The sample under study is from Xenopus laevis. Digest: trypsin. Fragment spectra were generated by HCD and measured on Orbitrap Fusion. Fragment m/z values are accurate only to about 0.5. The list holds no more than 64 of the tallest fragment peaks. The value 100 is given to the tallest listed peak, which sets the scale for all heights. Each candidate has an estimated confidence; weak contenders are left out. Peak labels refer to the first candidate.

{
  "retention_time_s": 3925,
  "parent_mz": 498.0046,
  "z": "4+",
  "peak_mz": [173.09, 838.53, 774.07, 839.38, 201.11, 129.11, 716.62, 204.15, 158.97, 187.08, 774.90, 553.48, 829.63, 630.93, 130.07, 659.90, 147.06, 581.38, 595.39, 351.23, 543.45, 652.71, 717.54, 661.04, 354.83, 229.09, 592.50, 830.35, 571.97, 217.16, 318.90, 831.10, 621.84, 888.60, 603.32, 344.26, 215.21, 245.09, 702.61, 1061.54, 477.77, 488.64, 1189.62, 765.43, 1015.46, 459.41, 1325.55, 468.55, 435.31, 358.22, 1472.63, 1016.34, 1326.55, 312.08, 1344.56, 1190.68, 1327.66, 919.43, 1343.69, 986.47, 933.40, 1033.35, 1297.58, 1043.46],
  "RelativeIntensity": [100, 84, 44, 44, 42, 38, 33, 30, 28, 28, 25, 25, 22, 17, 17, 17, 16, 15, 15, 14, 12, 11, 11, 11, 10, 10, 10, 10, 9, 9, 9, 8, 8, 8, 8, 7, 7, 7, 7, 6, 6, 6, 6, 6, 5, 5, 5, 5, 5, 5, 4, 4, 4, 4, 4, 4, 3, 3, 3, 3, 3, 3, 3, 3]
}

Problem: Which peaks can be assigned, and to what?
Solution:
mz,ion
147.06,y1 +K
204.15,y2 +G
351.23,y3 +F
1061.54,y8
354.83,y8+++
1189.62,y9 +K
595.39,y9++
659.90,y10++ +E
716.62,y11++ +L
774.07,y12++ +D
838.53,y13++ +E
592.50,y14+++ +V
215.21,b2 +IT
129.11,y1-H2O
1043.46,y8-H2O
829.63,y13-H2O++
187.08,a2 or y2-NH3
1190.68,y9 M+1

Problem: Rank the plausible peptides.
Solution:
- ITVEDLEKERDFYFGK, probability 99%